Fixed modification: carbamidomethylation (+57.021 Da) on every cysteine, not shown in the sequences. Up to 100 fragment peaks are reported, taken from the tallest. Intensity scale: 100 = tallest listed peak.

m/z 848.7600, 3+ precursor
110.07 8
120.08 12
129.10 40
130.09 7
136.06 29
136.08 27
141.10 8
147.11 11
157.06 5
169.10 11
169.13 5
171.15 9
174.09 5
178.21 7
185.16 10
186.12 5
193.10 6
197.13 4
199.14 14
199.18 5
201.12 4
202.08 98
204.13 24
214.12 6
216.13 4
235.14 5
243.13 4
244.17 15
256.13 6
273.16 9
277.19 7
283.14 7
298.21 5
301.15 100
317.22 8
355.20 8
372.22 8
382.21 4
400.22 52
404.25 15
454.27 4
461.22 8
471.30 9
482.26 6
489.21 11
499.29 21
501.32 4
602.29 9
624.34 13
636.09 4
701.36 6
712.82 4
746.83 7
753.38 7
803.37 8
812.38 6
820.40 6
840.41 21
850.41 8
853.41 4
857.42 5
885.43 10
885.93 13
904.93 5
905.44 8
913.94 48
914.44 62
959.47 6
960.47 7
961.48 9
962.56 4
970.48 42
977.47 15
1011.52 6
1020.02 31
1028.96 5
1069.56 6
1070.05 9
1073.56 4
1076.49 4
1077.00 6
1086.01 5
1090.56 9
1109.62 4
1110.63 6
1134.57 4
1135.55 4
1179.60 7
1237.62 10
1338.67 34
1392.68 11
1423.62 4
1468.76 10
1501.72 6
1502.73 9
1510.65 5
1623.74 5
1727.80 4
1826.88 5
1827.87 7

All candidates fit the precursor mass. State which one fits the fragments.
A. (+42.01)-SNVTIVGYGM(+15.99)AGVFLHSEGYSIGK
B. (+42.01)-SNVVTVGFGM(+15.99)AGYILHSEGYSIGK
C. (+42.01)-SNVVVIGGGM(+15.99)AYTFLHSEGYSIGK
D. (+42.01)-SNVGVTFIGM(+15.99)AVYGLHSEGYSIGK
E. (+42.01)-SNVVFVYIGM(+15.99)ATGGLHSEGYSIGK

The peptide is (+42.01)-SNVVVIGGGM(+15.99)AYTFLHSEGYSIGK (C). Totals of matched b and y ions: 10 for A, 9 for B, 12 for C, 10 for D and 9 for E.

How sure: strong, 90%
Peak labels: imm. H = 110.07, imm. F = 120.08, y1-18 = 129.10, y1-17 = 130.09, imm. Y = 136.08, y1 = 147.11, y2-18 = 186.12, y2 = 204.13, y3 = 317.22, y4 = 404.25, y6 = 624.34, y7 = 753.38, y8 = 840.41, y9-18 = 959.47, y9 = 977.47, y10 = 1090.56, y11 = 1237.62, y12 = 1338.67, y13 = 1501.72, y13 isotope = 1502.73, y18-64 = 1826.88, y18-64 isotope = 1827.87